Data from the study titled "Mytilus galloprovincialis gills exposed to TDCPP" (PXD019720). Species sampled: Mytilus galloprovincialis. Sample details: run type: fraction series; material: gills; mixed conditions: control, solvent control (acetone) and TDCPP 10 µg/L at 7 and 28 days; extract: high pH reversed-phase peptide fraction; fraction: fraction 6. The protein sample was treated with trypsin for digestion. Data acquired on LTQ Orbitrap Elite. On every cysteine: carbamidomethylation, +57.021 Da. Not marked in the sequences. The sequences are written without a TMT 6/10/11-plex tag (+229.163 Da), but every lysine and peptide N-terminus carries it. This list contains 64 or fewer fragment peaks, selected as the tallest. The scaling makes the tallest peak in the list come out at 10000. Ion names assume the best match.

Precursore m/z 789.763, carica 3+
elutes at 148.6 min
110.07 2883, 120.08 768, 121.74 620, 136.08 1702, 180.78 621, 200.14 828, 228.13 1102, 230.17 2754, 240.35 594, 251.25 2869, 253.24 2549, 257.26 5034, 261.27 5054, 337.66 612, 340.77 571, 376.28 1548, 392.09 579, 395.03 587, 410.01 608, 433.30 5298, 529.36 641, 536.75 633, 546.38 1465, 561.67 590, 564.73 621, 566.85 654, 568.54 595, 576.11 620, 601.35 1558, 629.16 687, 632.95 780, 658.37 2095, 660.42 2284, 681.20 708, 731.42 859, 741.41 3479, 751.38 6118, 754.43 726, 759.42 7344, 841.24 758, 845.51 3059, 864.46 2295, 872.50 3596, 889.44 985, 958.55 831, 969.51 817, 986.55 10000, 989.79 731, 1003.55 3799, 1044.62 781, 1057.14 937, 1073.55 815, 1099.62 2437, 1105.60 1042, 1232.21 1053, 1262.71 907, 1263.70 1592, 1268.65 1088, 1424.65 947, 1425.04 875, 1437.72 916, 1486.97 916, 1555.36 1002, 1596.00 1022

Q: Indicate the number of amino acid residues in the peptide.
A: Peptide length = 18 residues.

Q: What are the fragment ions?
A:
Y immonium	136.08
internal LN-CO	200.14
internal LN	228.13
whole tag	230.17
y1	376.28
y2	433.30
y3	546.38
b4	601.35
b5	658.37
y4	660.42
a6	731.42
b6-H2O	741.41
b6	759.42
y6	845.51
b7	872.50
a8	958.55
b8-NH3	969.51
b8	986.55
b9	1099.62
y8	1105.60
b10	1262.71
y9	1268.65

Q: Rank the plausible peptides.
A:
1) GTNVGTLNIYMEGQNIGK (firm)